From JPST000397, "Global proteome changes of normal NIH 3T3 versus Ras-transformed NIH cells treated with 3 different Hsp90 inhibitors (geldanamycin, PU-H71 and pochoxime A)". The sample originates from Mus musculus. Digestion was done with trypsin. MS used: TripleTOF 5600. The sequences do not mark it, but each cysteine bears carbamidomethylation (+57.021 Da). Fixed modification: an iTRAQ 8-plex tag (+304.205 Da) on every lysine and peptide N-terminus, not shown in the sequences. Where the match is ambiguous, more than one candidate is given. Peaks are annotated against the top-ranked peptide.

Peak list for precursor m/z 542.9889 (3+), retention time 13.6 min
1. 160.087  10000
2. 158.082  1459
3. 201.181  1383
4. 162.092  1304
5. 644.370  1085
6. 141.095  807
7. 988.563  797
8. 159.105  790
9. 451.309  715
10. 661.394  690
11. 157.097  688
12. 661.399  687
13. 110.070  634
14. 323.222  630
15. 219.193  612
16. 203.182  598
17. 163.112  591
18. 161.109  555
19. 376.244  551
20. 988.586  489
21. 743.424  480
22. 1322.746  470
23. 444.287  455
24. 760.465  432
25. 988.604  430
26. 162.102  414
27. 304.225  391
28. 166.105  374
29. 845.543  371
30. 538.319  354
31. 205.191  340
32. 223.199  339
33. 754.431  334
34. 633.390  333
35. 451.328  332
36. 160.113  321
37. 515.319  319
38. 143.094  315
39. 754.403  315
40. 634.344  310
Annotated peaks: 644.370 [b3-NH3] | 988.563 [b6] | 661.394 [b3] | 743.424 [b4-NH3] | 760.465 [b4] | 754.431 [y4] | 633.390 [a3] | 515.319 [b2-NH3]
Interpretation: RAEVLDSTK (prob. 0.90)
Elemental formula: C56[13C]14H123N19[15N]2O22
Share of listed intensity explained: 14%
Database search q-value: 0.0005
Protein: Cytochrome b-c1 complex subunit Rieske, mitochondrial (Uqcrfs1, Q9CR68)
Position in protein: 93-101
Precursor neutral mass: 1625.945 Da
Order taken from the database: R1-E3, S7-K9